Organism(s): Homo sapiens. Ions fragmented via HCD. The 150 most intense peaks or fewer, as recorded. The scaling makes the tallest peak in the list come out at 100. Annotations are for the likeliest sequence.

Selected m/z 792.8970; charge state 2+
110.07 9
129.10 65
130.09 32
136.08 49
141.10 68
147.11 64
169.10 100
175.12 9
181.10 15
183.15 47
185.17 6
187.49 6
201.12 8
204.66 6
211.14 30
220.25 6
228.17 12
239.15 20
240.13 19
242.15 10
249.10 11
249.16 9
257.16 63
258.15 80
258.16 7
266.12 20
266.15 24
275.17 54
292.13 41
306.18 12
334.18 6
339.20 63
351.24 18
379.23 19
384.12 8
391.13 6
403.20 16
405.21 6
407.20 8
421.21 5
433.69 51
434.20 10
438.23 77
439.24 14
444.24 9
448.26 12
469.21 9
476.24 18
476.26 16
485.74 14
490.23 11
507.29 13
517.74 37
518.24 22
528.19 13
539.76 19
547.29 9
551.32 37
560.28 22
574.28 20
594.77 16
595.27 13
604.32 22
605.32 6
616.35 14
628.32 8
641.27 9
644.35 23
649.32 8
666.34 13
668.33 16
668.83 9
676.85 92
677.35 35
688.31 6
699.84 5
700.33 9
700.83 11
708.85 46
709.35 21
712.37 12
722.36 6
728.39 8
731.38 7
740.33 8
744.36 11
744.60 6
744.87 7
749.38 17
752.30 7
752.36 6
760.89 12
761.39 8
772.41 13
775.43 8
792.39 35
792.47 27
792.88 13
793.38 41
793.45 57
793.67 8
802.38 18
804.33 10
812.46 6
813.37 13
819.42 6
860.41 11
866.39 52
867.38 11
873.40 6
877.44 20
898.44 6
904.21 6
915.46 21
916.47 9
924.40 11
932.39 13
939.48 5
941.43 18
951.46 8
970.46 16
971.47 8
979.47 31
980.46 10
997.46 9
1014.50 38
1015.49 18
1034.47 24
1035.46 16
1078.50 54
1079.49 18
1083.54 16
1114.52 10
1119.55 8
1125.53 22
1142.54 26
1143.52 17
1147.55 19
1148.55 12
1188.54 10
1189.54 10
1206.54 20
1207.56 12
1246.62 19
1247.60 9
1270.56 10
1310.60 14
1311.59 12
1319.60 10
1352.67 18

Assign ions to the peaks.
147.11 y1, 275.17 y2, 438.23 y3, 551.32 y4, 666.34 y5, 813.37 y6, 941.43 y7, 1078.50 y8, 539.76 y8^2, 1206.54 y9, 708.85 y11^2, 744.36 y12^2, 169.10 b2, 266.15 b3, 379.23 b4, 507.29 b5, 644.35 b6, 772.41 b7, 1034.47 b9, 517.74 b9^2, 1147.55 b10, 574.28 b10^2, 1310.60 b11, 129.10 y1-H2O, 130.09 y1-NH3, 257.16 y2-H2O, 258.15 y2-NH3, 421.21 y3-NH3, 649.32 y5-NH3, 749.38 y6-CH4SO, 877.44 y7-CH4SO, 924.40 y7-NH3, 1014.50 y8-CH4SO, 1188.54 y9-H2O, 1189.54 y9-NH3, 594.77 y9-H2O^2, 676.85 y11-CH4SO^2, 699.84 y11-H2O^2, 700.33 y11-NH3^2, 712.37 y12-CH4SO^2, 1246.62 b11-CH4SO, 141.10 a2, 351.24 a4, 616.35 a6, 760.89 precursor-CH4SO^2, 183.15 int PL-CO, 211.14 int PL, 242.15 int LQ, 266.12 int QH, 292.13 int YQ, 339.20 int PLQ, 391.13 int QM[Oxidation]D, 405.21 int IYQ, 476.26 int PLQH, 528.19 int HQM[Oxidation]D, 604.32 int PLQHQ, 110.07 imm H, 136.08 imm Y, 258.16 y2-H2O isotope, 439.24 y3 isotope, 518.24 b9^2 isotope, 595.27 y9-H2O^2 isotope, 605.32 int PLQHQ isotope, 677.35 y11-CH4SO^2 isotope, 700.83 y11-NH3^2 isotope, 709.35 y11^2 isotope, 744.87 y12^2 isotope, 761.39 precursor-CH4SO^2 isotope, 1148.55 b10 isotope, 1207.56 y9 isotope, 1311.59 b11 isotope

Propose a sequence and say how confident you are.
  PAPLQHQM[Oxidation]DIYQK (99%)